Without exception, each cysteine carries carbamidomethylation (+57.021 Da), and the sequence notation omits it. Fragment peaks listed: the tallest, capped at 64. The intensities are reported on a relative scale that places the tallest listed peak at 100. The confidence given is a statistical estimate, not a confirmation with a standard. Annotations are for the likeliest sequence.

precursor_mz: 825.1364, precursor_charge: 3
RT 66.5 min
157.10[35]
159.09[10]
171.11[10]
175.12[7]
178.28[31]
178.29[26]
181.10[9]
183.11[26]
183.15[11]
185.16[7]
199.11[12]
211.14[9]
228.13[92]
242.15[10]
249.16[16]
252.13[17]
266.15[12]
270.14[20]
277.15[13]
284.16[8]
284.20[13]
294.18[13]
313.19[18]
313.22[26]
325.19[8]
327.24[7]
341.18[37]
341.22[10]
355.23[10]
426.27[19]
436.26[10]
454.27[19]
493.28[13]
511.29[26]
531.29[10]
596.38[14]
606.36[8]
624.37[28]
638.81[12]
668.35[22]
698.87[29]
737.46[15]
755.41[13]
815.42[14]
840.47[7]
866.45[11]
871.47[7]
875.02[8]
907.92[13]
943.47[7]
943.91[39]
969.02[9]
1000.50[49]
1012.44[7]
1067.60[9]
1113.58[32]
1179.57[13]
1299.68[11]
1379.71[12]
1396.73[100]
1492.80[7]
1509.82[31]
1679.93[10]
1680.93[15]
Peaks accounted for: 531.29 (y4); 266.15 (y4^2+); 668.35 (y5 +H); 815.42 (y6 +F); 943.47 (y7 +Q); 1000.50 (y8 +G); 1113.58 (y9 +I); 1299.68 (y11 +SV); 1396.73 (y12 +P); 698.87 (y12^2+); 1509.82 (y13 +L); 755.41 (y13^2+); 1679.93 (y15 +GI); 840.47 (y15^2+); 157.10 (b2 +VG); 228.13 (b3 +A); 341.22 (b4 +L); 1379.71 (y12-NH3); 1492.80 (y13-NH3); 313.22 (a4); 171.11 (internal LG); 181.10 (internal PT-H2O); 183.15 (internal LP-CO); 199.11 (internal PT); 211.14 (internal LP); 242.15 (internal GAL); 252.13 (internal PTA-H2O); 270.14 (internal PTA); 284.16 (internal PSV); 284.20 (internal LGI); 313.19 (internal AALG); 341.18 (internal PTAA); 355.23 (internal ALGI); 454.27 (internal PTAAL); 511.29 (internal PTAALG); 1680.93 (y15 isotope)
Shortlist:
* VGALPTAALGILPSVIGQFHQQQK: 0.99
Organism: Escherichia coli | Observed mass: 2472.387 Da | Residues the ladder does not order: V1-G2, P5-L9, G10-I11, S14-V15, Q21-K24

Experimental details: Sample species: Escherichia coli. Sample conditions: run type: fraction series; strain: K12; material: affinity pull-down eluate from cell lysate; genotype: SPA-tagged yacL; treatment: anti-FLAG pull-down, bait YacL; extract: sulfo-SDA crosslinked tryptic peptides, peptide size exclusion fraction; fraction: SEC fraction 07. Cleaved with trypsin. The data come from Orbitrap Fusion Lumos.